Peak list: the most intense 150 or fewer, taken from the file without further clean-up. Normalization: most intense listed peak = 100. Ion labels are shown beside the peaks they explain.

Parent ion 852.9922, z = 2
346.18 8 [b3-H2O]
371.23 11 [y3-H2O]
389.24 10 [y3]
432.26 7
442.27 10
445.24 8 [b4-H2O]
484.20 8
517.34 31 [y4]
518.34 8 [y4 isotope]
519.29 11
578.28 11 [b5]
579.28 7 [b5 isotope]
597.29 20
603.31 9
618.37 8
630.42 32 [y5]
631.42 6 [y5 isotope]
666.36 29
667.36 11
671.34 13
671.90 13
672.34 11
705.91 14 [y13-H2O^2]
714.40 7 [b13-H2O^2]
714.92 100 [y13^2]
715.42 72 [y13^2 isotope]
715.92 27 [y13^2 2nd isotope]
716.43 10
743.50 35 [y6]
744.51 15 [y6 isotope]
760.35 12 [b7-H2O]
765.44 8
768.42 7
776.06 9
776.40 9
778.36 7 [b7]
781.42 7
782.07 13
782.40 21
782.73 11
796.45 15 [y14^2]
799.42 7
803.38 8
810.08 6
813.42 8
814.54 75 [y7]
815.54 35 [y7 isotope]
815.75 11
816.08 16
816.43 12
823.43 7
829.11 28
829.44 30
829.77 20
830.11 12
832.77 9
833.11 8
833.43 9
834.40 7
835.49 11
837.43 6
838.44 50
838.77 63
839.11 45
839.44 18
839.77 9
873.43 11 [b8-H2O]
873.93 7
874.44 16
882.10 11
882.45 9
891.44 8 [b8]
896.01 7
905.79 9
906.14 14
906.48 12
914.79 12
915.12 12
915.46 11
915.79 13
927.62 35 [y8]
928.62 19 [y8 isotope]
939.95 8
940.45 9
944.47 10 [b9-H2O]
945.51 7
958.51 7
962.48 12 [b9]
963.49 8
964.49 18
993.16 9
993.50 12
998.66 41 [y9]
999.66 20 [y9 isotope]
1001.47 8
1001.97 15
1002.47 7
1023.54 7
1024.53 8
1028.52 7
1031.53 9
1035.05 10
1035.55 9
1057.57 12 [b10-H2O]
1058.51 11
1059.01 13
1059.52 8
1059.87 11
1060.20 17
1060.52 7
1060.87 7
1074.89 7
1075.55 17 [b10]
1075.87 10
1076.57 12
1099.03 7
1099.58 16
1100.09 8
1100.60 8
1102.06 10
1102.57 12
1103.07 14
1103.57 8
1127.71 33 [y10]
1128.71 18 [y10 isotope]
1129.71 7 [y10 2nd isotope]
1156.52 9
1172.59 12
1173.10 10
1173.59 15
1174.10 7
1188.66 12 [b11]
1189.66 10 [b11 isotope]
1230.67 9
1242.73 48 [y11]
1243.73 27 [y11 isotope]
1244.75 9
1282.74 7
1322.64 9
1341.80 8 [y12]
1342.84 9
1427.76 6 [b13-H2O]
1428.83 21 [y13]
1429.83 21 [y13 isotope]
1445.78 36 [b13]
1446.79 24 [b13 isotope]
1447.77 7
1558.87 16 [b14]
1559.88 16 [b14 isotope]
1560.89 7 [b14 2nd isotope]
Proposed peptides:
1. LYSVDEAIALIKEIK: 0.99
Intensity explained: 46%; Cleavages seen: 14 of 14; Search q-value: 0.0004; Neutral mass: 1703.970 Da; Order not shown by the fragments: none

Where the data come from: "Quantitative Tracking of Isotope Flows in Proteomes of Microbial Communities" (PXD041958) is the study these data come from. Protease for the digest: trypsin. Instrument: LTQ Orbitrap Velos; fragmentation: CID.